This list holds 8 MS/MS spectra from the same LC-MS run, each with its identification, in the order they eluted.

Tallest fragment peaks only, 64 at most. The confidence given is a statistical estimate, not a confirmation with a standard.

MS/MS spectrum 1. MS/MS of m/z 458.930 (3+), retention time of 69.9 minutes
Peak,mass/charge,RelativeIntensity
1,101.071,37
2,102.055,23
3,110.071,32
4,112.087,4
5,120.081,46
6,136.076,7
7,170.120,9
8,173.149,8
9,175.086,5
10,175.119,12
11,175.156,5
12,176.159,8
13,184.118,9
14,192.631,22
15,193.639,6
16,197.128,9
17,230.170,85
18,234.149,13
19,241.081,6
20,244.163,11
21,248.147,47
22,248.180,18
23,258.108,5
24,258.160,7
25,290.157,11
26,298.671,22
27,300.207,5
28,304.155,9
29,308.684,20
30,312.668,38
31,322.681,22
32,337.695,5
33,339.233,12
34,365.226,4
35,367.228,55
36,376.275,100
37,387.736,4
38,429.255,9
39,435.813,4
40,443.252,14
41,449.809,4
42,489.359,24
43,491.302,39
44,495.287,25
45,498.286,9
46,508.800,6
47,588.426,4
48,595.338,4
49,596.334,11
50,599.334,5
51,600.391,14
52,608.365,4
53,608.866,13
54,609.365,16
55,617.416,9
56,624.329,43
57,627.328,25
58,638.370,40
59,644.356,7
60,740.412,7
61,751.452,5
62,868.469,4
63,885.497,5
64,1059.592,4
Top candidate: [TMT6plex]-HQEIFDK[TMT6plex]
Estimated probability: 99%
Modified residues: a TMT 6/10/11-plex tag on the N-terminus and a TMT 6/10/11-plex tag on K7
Elemental formula: C57[13C]8H101N13[15N]2O17
Source protein: Dedicator of cytokinesis protein 1 (Dock1, Q8BUR4)
Order not shown by the fragments: none
Labelled peaks: 101.071 -> immonium Q | 102.055 -> immonium E | 110.071 -> immonium H | 120.081 -> immonium F | 184.118 -> b1++ | 230.170 -> cleaved tag | 248.147 -> b2++ | 258.108 -> int. QE | 304.155 -> b3-NH3++ | 312.668 -> b3++ | 339.233 -> a1 | 367.228 -> b1 | 376.275 -> y1 | 491.302 -> y2 | 495.287 -> b2 | 596.334 -> a3 | 624.329 -> b3 | 638.370 -> y3 | 751.452 -> y4

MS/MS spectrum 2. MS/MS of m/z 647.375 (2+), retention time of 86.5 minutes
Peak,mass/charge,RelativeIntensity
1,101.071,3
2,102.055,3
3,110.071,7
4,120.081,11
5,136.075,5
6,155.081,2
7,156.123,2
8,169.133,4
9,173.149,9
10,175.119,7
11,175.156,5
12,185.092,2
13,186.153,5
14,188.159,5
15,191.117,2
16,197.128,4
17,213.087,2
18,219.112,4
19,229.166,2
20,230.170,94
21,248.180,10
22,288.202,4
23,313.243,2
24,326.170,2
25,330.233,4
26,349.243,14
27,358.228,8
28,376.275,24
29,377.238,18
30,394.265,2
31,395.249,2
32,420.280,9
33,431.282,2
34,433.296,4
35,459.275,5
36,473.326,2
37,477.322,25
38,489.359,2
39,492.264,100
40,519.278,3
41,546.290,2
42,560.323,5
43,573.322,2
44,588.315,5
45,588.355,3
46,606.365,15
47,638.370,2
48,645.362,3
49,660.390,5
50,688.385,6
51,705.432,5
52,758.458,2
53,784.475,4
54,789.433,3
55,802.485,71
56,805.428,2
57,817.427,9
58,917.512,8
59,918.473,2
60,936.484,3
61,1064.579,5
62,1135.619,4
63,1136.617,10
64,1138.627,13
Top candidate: [TMT6plex]-FDPVETK[TMT6plex]
Estimated probability: 99%
Modified residues: a TMT 6/10/11-plex tag on the N-terminus and a TMT 6/10/11-plex tag on K7
Elemental formula: C54[13C]8H98N10[15N]2O17
Source protein: ERO1-like protein beta (Ero1b, Q8R2E9)
Order not shown by the fragments: none
Labelled peaks: 102.055 -> immonium E | 120.081 -> immonium F | 169.133 -> int. PV-CO | 185.092 -> int. DP-CO | 197.128 -> int. PV | 213.087 -> int. DP | 230.170 -> cleaved tag | 326.170 -> int. PVE | 349.243 -> a1 | 376.275 -> y1 | 377.238 -> b1 | 477.322 -> y2 | 492.264 -> b2 | 588.355 -> y3-H2O | 606.365 -> y3 | 638.370 -> precursor-H2O++ | 660.390 -> a4 | 688.385 -> b4 | 705.432 -> y4 | 784.475 -> y5-H2O | 789.433 -> a5 | 802.485 -> y5 | 817.427 -> b5 | 917.512 -> y6 | 918.473 -> b6

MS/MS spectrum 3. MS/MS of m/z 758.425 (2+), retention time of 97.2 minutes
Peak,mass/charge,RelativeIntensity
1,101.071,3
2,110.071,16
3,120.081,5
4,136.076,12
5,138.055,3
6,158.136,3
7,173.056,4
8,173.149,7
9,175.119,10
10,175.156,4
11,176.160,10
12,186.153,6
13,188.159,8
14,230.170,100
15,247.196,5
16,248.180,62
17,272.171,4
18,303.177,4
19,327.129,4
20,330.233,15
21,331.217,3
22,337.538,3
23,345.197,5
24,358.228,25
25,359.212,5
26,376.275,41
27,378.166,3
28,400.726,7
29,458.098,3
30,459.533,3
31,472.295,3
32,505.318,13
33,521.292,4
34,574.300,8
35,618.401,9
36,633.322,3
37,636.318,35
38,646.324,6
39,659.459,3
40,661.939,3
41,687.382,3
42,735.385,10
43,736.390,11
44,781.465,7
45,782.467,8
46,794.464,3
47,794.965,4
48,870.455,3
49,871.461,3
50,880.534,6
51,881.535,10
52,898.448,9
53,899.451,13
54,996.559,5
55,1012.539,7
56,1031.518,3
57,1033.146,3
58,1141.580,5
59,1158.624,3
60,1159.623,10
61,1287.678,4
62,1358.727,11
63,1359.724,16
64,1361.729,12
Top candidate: [TMT6plex]-QYDVYLEK[TMT6plex]
Estimated probability: 99%
Modified residues: a TMT 6/10/11-plex tag on the N-terminus and a TMT 6/10/11-plex tag on K8
Elemental formula: C65[13C]8H112N12[15N]2O20
Source protein: Clusterin-associated protein 1 (Cluap1, Q8R3P7)
Order not shown by the fragments: none
Labelled peaks: 101.071 -> immonium Q | 136.076 -> immonium Y | 230.170 -> cleaved tag | 330.233 -> a1 | 358.228 -> b1 | 376.275 -> y1 | 378.166 -> int. YDV | 505.318 -> y2 | 521.292 -> b2 | 618.401 -> y3 | 636.318 -> b3 | 735.385 -> b4 | 781.465 -> y4 | 870.455 -> a5 | 880.534 -> y5 | 898.448 -> b5 | 1158.624 -> y7

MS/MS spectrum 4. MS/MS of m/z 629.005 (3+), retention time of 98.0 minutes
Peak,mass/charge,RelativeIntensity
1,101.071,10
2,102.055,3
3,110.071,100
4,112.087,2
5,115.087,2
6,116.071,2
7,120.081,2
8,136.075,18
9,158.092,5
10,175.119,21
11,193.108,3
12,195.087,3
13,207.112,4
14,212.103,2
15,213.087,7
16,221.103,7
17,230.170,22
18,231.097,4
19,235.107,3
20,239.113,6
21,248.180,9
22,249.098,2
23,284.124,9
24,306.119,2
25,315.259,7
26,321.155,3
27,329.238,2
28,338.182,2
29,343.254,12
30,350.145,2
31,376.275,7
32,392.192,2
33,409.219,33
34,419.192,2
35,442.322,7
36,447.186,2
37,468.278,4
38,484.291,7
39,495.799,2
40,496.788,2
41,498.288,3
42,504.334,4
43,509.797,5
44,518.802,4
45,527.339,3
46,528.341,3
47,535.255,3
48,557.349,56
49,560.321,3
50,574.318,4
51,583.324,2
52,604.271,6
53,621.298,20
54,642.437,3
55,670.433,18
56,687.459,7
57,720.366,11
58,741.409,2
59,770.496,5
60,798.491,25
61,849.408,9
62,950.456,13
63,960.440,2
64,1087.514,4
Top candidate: [TMT6plex]-IVDLQHTEVPDAYR
Estimated probability: 99%
Modified residues: a TMT 6/10/11-plex tag on the N-terminus
Elemental formula: C81[13C]4H134N21[15N]O26
Source protein: Protein NATD1 (Natd1, Q9DBW3)
Order not shown by the fragments: P10-D11
Labelled peaks: 101.071 -> immonium Q | 102.055 -> immonium E | 110.071 -> immonium H | 112.087 -> immonium R-NH3 | 136.075 -> immonium Y | 158.092 -> y1-NH3 | 175.119 -> y1 | 207.112 -> int. AY-CO | 213.087 -> int. PD | 221.103 -> int. HT-H2O | 230.170 -> cleaved tag | 231.097 -> int. TE | 235.107 -> int. AY | 239.113 -> int. HT | 284.124 -> int. PDA | 315.259 -> a1 | 321.155 -> y2-NH3 | 338.182 -> y2 | 343.254 -> b1 | 392.192 -> y3-NH3 | 409.219 -> y3 | 442.322 -> b2 | 447.186 -> int. PDAY | 468.278 -> b6++ | 509.797 -> b7-H2O++ | 518.802 -> b7++ | 535.255 -> y9-H2O++ | 557.349 -> b3 | 574.318 -> b8-H2O++ | 583.324 -> b8++ | 604.271 -> y5-NH3 | 621.298 -> y5 | 642.437 -> a4 | 670.433 -> b4 | 720.366 -> y6 | 770.496 -> a5 | 798.491 -> b5 | 849.408 -> y7 | 950.456 -> y8 | 1087.514 -> y9

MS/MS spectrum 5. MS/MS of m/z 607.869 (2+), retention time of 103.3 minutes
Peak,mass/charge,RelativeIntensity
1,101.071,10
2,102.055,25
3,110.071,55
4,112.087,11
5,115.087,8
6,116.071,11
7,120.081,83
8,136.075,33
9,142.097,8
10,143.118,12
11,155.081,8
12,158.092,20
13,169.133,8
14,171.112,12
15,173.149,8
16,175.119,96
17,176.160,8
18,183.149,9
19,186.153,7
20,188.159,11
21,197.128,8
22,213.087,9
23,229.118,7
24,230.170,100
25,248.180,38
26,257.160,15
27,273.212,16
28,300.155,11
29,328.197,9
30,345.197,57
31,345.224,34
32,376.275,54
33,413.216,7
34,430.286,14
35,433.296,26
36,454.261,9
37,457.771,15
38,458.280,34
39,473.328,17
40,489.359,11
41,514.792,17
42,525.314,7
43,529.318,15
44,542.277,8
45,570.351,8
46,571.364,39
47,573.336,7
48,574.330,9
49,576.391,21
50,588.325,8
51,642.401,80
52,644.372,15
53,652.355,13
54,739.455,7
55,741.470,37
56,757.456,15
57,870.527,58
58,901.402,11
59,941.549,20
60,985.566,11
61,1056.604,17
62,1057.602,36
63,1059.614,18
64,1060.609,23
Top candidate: [TMT6plex]-DLLAVEAVR
Estimated probability: 99%
Modified residues: a TMT 6/10/11-plex tag on the N-terminus
Elemental formula: C51[13C]4H96N13[15N]O16
Source protein: Rho guanine nucleotide exchange factor 40 (Arhgef40, Q3UPH7)
Order not shown by the fragments: none
Labelled peaks: 102.055 -> immonium E | 112.087 -> immonium R-NH3 | 158.092 -> y1-NH3 | 175.119 -> y1 | 230.170 -> cleaved tag | 257.160 -> y2-NH3 | 300.155 -> int. AVE | 328.197 -> y3-NH3 | 345.197 -> b1 | 345.224 -> y3 | 430.286 -> a2 | 458.280 -> b2 | 571.364 -> b3 | 573.336 -> y5 | 642.401 -> b4 | 644.372 -> y6 | 741.470 -> b5 | 757.456 -> y7 | 941.549 -> b7

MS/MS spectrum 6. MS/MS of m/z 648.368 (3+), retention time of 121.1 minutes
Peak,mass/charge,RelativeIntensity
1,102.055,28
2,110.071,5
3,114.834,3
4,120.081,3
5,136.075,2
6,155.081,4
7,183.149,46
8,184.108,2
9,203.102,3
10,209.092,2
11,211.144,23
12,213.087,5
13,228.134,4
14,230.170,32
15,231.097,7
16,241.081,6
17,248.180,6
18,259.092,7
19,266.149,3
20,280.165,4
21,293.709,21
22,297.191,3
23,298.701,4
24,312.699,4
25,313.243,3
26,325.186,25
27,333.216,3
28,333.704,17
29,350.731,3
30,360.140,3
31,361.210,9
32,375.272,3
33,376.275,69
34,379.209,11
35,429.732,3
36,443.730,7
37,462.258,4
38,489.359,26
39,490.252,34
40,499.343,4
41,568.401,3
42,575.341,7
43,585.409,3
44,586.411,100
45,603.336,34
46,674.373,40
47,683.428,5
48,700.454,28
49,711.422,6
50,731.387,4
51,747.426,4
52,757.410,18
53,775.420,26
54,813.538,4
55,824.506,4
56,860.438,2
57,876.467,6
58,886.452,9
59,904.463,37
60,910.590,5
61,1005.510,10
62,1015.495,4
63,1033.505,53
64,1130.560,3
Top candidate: [TMT6plex]-MEIATEEPLNPIK[TMT6plex]
Estimated probability: 99%
Modified residues: a TMT 6/10/11-plex tag on the N-terminus and a TMT 6/10/11-plex tag on K13
Elemental formula: C81[13C]8H149N17[15N]2O26S
Source protein: Inorganic pyrophosphatase 2, mitochondrial (Ppa2, Q91VM9)
Order not shown by the fragments: none
Labelled peaks: 102.055 -> immonium E | 183.149 -> int. PL-CO | 203.102 -> int. TE-CO | 211.144 -> int. PL | 213.087 -> int. TE-H2O | 228.134 -> int. LN | 230.170 -> cleaved tag | 231.097 -> int. TE | 241.081 -> int. EE-H2O | 259.092 -> int. EE | 293.709 -> y3++ | 325.186 -> int. PLN | 333.216 -> a1 | 350.731 -> y4++ | 360.140 -> int. TEE | 361.210 -> b1 | 376.275 -> y1 | 462.258 -> a2 | 489.359 -> y2 | 490.252 -> b2 | 568.401 -> y3-H2O | 575.341 -> a3 | 586.411 -> y3 | 603.336 -> b3 | 674.373 -> b4 | 683.428 -> y4-NH3 | 700.454 -> y4 | 747.426 -> a5 | 757.410 -> b5-H2O | 775.420 -> b5 | 813.538 -> y5 | 876.467 -> a6 | 886.452 -> b6-H2O | 904.463 -> b6 | 910.590 -> y6 | 1005.510 -> a7 | 1015.495 -> b7-H2O | 1033.505 -> b7 | 1130.560 -> b8

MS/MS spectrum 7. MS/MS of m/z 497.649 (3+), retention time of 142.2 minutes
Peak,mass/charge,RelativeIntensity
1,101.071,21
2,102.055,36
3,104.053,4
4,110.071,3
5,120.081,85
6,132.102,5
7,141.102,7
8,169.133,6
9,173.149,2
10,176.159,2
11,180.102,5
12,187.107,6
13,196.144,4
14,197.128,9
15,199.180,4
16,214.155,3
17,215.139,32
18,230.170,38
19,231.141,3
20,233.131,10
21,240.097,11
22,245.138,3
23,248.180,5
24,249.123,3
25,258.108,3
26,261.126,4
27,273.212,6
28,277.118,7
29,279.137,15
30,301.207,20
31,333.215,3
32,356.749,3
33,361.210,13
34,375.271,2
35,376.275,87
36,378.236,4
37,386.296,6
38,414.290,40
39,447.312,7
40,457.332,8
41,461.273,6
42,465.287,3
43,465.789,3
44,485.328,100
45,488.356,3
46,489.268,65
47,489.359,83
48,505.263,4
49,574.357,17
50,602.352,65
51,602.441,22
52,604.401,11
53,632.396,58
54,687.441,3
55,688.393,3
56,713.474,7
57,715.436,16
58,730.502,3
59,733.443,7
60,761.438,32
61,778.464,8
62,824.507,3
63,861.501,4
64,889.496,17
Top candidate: [TMT6plex]-ALAFEQLLK[TMT6plex]
Estimated probability: 85%
Next best: [TMT6plex]-ALAFEQIIK[TMT6plex], probability 10%
The I/L forms fit the peaks equally well.
Modified residues: a TMT 6/10/11-plex tag on the N-terminus and a TMT 6/10/11-plex tag on K9
Elemental formula: C65[13C]8H121N13[15N]2O17
Order not shown by the fragments: none
Labelled peaks, taking the likeliest candidate: 101.071 -> immonium Q | 102.055 -> immonium E | 120.081 -> immonium F | 230.170 -> cleaved tag | 240.097 -> int. EQ-H2O | 249.123 -> int. FE-CO | 258.108 -> int. EQ | 273.212 -> a1 | 277.118 -> int. FE | 301.207 -> b1 | 376.275 -> y1 | 386.296 -> a2 | 414.290 -> b2 | 457.332 -> a3 | 485.328 -> b3 | 489.359 -> y2 | 602.441 -> y3 | 604.401 -> a4 | 632.396 -> b4 | 713.474 -> y4-NH3 | 730.502 -> y4 | 733.443 -> a5 | 761.438 -> b5 | 861.501 -> a6 | 889.496 -> b6

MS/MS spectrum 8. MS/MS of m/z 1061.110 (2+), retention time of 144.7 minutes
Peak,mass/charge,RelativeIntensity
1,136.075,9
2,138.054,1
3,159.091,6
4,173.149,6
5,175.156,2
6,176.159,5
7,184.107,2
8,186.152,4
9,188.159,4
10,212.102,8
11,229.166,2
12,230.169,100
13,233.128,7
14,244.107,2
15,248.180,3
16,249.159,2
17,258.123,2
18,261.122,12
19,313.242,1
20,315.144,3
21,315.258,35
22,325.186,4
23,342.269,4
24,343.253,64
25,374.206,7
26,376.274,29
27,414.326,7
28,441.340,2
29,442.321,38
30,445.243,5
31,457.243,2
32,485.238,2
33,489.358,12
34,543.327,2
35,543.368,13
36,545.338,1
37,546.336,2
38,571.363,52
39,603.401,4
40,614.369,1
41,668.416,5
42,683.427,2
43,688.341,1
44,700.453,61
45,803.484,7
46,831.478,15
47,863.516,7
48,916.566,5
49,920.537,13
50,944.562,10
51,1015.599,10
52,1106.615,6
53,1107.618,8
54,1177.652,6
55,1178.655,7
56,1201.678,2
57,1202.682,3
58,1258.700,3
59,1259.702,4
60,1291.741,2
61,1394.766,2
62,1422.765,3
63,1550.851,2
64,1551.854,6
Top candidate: [TMT6plex]-IVEPYIAWGYPNLK[TMT6plex]
Estimated probability: 99%
Modified residues: a TMT 6/10/11-plex tag on the N-terminus and a TMT 6/10/11-plex tag on K14
Elemental formula: C98[13C]8H159N19[15N]2O24
Source protein: Large ribosomal subunit protein uL30 (Rpl7, P14148)
Order not shown by the fragments: none
Labelled peaks: 136.075 -> immonium Y | 159.091 -> immonium W | 184.107 -> int. PN-CO | 212.102 -> int. PN | 230.169 -> cleaved tag | 233.128 -> int. PY-CO | 244.107 -> int. WG | 258.123 -> int. AW | 261.122 -> int. PY | 315.144 -> int. AWG | 315.258 -> a1 | 325.186 -> int. PNL | 343.253 -> b1 | 374.206 -> int. PYI | 376.274 -> y1 | 414.326 -> a2 | 442.321 -> b2 | 445.243 -> int. PYIA | 489.358 -> y2 | 543.368 -> a3 | 571.363 -> b3 | 603.401 -> y3 | 668.416 -> b4 | 683.427 -> y4-NH3 | 688.341 -> int. PYIAWG | 700.453 -> y4 | 803.484 -> a5 | 831.478 -> b5 | 863.516 -> y5 | 916.566 -> a6 | 920.537 -> y6 | 944.562 -> b6 | 1015.599 -> b7 | 1106.615 -> y7 | 1107.618 -> y7 isotope | 1177.652 -> y8 | 1178.655 -> y8 isotope | 1201.678 -> b8 | 1258.700 -> b9 | 1259.702 -> b9 isotope | 1550.851 -> y11

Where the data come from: The sample was prepared from Mus musculus. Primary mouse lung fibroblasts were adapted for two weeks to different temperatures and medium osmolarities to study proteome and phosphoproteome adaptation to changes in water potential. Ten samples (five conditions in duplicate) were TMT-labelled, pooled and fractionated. Lysis in urea, Lys-C/trypsin digestion, TMT10plex labelling, pooled, basic pH reverse-phase fractionation into 18 fractions, nanoLC-MS/MS on Q Exactive Plus, data-dependent acquisition. Sample conditions: material: primary lung fibroblasts; tmt channels: control, hypoosmotic, hyperosmotic, low temperature, high temperature (duplicates) mixed in one run. The peptides result from digestion with trypsin. The data were collected using HCD fragmentation.